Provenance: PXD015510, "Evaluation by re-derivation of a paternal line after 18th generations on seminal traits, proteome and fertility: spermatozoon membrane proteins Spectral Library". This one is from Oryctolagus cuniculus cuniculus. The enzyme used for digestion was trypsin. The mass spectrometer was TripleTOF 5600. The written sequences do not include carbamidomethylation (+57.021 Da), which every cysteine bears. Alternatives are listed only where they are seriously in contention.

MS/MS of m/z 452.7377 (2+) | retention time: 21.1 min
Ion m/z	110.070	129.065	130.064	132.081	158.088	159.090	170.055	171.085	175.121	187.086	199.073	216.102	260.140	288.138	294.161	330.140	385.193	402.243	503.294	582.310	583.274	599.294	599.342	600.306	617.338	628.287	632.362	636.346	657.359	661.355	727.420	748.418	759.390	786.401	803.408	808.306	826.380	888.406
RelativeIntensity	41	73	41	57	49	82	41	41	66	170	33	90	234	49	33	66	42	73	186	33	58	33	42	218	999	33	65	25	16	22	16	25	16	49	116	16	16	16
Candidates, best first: {"TWNTNLR": "very high, 99%"}
Modified residues: none
Formula: C39H61N13O12
Share of listed intensity explained: 65%
Bonds covered: 5 of 6
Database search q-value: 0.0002
Source protein: Ammonium transporter Rh type C (RHCG, G1TDN0)
Protein positions: 2-8
Species: Oryctolagus cuniculus
Residues the ladder does not order: N5-L6
Labelled peaks: y1 +R (175.121) | y3 +NL (402.243) | y4 +T (503.294) | y5 +N (617.338) | y6 +W (803.408) | b2 +TW (288.138) | y5-NH3 (600.306) | y6-NH3 (786.401) | a2 (260.140) | internal-NTN (330.140) | immonium W (159.090)